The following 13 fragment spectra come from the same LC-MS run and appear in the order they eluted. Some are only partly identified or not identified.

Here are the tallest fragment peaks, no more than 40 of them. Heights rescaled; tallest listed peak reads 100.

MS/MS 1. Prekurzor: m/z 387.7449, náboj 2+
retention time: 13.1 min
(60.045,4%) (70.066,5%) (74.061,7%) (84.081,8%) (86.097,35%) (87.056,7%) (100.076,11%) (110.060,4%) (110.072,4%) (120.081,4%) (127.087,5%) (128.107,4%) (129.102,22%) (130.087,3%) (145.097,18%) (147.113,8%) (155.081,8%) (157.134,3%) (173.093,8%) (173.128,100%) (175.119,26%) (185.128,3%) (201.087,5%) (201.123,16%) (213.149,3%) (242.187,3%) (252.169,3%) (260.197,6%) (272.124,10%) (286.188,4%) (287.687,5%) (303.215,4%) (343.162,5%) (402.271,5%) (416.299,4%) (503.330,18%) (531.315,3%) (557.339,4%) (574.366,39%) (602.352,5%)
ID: SLASLKR
Confidence: 0.90
Competing matches: nothing close
Annotated peaks: 60.045 [a1] | 84.081 [imm K-17] | 86.097 [imm L/I] | 157.134 [LA-28 internal] | 173.128 [a2] | 175.119 [y1] | 185.128 [LA internal] | 201.123 [b2] | 242.187 [LK internal] | 252.169 [y4^2] | 286.188 [y2-17] | 287.687 [y5^2] | 303.215 [y2] | 416.299 [y3] | 503.330 [y4] | 557.339 [y5-17] | 574.366 [y5]

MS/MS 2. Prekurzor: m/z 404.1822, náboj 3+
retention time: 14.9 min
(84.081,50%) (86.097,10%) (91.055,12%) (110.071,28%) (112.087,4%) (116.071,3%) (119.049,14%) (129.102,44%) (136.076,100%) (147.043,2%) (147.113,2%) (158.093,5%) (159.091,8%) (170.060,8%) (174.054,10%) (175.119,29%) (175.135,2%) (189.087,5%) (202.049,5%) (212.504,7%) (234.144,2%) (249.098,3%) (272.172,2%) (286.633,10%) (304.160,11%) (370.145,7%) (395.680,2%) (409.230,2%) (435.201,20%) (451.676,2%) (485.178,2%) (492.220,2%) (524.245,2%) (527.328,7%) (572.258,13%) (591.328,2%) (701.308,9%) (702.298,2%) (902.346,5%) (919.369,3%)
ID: unknown

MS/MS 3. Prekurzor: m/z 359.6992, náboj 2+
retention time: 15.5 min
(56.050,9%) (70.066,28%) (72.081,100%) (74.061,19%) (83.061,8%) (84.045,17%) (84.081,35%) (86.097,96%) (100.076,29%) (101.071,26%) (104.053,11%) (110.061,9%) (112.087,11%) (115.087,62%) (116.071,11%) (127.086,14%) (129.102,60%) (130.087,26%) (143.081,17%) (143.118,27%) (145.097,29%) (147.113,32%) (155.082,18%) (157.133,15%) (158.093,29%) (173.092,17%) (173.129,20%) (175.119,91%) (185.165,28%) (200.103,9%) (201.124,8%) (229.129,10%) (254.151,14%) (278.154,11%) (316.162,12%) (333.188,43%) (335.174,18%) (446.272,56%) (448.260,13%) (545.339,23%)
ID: AAQLGMK
Confidence: 0.85
Competing matches: nothing close
Annotated peaks: 84.045 [imm Q-17] | 84.081 [imm K-17] | 86.097 [imm L/I] | 101.071 [imm Q] | 104.053 [imm M] | 115.087 [a2] | 129.102 [y1-18] | 130.087 [y1-17] | 143.081 [b2] | 147.113 [y1] | 278.154 [y2] | 335.174 [y3] | 448.260 [y4]

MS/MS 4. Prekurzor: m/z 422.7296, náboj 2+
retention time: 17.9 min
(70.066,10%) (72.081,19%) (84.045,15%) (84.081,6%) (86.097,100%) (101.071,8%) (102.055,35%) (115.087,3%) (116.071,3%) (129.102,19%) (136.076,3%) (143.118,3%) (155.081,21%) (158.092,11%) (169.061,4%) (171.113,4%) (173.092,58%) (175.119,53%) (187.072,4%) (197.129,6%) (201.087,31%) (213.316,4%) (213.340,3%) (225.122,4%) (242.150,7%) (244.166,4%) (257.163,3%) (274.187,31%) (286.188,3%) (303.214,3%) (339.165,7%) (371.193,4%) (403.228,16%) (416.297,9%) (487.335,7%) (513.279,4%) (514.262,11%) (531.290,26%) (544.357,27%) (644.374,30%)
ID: AEIQEVR
Confidence: 0.90
Competing matches: nothing close
Annotated peaks: 72.081 [imm V] | 84.045 [imm E-18] | 86.097 [imm L/I] | 101.071 [imm Q] | 102.055 [imm E] | 158.092 [y1-17] | 173.092 [a2] | 175.119 [y1] | 201.087 [b2] | 242.150 [IQ internal] | 257.163 [y2-17] | 274.187 [y2] | 371.193 [EIQ internal] | 403.228 [y3] | 513.279 [y4-18] | 514.262 [y4-17] | 531.290 [y4] | 644.374 [y5]

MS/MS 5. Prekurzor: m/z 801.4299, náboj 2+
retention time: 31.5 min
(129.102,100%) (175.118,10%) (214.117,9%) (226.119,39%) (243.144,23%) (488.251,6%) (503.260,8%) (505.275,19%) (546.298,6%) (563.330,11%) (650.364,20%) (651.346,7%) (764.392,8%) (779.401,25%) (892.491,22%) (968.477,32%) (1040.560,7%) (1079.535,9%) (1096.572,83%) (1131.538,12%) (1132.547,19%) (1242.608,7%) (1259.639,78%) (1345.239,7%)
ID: none found
Several fragments fit a peptide of similar m/z: VNKYGFIESPYRK/2 at m/z 800.93, with 214.117 [b2] | 505.275 [b4] | 563.330 [y4] | 650.364 [y5] | 779.401 [y6] | 892.491 [y7] | 1096.572 [y9] | 1259.639 [y10]

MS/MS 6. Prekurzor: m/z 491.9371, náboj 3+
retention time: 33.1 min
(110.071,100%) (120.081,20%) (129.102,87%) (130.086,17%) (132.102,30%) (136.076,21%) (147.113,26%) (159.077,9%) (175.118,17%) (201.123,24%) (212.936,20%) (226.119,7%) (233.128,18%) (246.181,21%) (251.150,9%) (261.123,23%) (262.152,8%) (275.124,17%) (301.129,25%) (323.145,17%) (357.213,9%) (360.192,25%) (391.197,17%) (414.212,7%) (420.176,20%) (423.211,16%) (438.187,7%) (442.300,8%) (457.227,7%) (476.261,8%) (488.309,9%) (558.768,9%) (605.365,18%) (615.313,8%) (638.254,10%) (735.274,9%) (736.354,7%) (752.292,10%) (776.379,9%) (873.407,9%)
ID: LGQHHYHLKDLI
Confidence: 0.85
Competing matches: nothing close
Annotated peaks: 110.071 [imm H] | 132.102 [y1] | 136.076 [imm Y] | 323.145 [GQH internal] | 357.213 [LKD internal] | 414.212 [YHL internal] | 438.187 [HHY internal] | 488.309 [y4] | 615.313 [b10^2] | 736.354 [b6] | 873.407 [b7]

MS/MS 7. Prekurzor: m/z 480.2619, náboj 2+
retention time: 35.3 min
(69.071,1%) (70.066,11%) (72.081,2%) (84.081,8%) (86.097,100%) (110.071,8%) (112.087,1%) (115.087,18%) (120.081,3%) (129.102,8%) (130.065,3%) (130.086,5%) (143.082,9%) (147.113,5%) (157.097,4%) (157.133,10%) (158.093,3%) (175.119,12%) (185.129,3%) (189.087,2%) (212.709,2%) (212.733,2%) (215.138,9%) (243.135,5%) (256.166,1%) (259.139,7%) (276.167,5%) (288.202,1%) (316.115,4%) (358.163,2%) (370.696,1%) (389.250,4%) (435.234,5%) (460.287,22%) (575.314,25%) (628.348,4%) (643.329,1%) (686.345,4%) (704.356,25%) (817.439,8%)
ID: AALELSEAR
Confidence: 0.70
Competing matches: nothing close
Annotated peaks: 86.097 [imm L/I] | 112.087 [imm R-17] | 115.087 [a2] | 143.082 [b2] | 157.133 [AL-28 internal] | 158.093 [y1-17] | 175.119 [y1] | 185.129 [AL internal] | 215.138 [LE-28 internal] | 243.135 [LE internal] | 256.166 [b3] | 575.314 [y5] | 686.345 [y6-18] | 704.356 [y6] | 817.439 [y7]

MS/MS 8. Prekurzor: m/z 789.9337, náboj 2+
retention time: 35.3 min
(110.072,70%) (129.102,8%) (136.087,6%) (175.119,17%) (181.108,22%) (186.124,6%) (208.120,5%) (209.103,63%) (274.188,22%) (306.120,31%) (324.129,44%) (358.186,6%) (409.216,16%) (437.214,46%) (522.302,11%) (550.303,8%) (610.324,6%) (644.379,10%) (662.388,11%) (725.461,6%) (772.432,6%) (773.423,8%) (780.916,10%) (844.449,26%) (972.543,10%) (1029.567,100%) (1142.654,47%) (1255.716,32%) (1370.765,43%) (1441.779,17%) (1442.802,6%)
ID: no reliable match

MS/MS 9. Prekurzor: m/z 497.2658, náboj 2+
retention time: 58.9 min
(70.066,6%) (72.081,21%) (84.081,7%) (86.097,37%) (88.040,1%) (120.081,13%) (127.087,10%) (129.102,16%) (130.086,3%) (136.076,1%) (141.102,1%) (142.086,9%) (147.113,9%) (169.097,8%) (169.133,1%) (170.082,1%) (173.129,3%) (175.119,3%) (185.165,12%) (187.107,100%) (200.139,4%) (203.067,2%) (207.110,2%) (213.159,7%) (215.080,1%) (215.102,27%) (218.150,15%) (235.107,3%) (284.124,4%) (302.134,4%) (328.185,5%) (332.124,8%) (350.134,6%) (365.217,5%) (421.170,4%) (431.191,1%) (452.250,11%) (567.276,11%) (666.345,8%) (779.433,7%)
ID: DVLVESFGK
Confidence: 0.65
Competing matches: nothing close
Annotated peaks: 72.081 [imm V] | 84.081 [imm K-17] | 86.097 [imm L/I] | 88.040 [a1] | 120.081 [imm F] | 129.102 [y1-18] | 130.086 [y1-17] | 147.113 [y1] | 185.165 [VL-28 internal] | 187.107 [a2] | 207.110 [SF-28 internal] | 213.159 [VL internal] | 215.102 [b2] | 235.107 [SF internal] | 328.185 [b3] | 421.170 [ESFG internal] | 567.276 [y5] | 666.345 [y6] | 779.433 [y7]

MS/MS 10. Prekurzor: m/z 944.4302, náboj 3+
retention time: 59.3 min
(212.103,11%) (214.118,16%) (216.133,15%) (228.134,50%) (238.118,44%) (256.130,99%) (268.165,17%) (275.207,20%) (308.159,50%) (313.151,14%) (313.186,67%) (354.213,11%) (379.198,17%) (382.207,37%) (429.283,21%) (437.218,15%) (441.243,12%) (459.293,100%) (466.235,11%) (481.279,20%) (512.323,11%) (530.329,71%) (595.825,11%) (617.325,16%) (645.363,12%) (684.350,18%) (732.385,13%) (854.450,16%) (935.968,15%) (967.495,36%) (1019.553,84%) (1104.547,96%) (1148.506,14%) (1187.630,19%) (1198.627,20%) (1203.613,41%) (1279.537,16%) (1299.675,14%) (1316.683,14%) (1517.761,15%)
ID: unassigned

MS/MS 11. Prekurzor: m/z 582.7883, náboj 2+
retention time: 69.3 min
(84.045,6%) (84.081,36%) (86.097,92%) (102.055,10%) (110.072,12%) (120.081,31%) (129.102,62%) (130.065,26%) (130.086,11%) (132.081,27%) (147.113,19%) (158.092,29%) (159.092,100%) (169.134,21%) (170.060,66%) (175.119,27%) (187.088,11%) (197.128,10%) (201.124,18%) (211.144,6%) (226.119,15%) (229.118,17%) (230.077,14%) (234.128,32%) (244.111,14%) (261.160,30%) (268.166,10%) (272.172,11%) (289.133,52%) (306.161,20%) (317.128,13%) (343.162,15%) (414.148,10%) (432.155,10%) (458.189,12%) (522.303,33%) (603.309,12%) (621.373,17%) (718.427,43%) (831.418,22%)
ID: none found

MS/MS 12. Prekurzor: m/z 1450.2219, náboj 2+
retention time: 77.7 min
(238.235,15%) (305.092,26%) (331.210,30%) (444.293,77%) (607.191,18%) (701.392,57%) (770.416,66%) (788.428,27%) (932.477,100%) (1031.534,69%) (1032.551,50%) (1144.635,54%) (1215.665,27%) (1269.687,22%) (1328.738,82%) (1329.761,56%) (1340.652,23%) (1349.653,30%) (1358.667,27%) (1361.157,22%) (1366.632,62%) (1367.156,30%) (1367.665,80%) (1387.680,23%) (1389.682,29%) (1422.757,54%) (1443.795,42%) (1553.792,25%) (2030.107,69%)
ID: no peptide assigned

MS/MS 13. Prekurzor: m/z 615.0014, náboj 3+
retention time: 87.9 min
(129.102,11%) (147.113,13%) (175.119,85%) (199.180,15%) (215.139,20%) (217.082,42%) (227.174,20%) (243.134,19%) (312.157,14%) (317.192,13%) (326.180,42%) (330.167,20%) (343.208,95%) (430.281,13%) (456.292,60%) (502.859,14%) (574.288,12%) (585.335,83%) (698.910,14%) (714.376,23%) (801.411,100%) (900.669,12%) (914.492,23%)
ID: MSELLLELLSEEIPAR
Confidence: 0.99
Competing matches: nothing close
Annotated peaks: 175.119 [y1] | 199.180 [LL-28 internal] | 215.139 [EL-28 internal] | 217.082 [SE internal] | 227.174 [LL internal] | 243.134 [EL internal] | 312.157 [SEL-18 internal] | 326.180 [y3-17] | 330.167 [SEL internal] | 343.208 [y3] | 456.292 [y4] | 574.288 [b5] | 585.335 [y5] | 714.376 [y6] | 801.411 [y7] | 914.492 [y8]

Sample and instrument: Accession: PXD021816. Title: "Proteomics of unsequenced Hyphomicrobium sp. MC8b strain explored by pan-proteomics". In terms of species, the sample is from Hyphomicrobium sp. MC8b. Experimental condition: strain: MC8b; material: cells; medium: mineral minimal medium; time: exponential phase; genome: PRJEB40967. The protease here was trypsin. The peptides were measured on Q Exactive HF.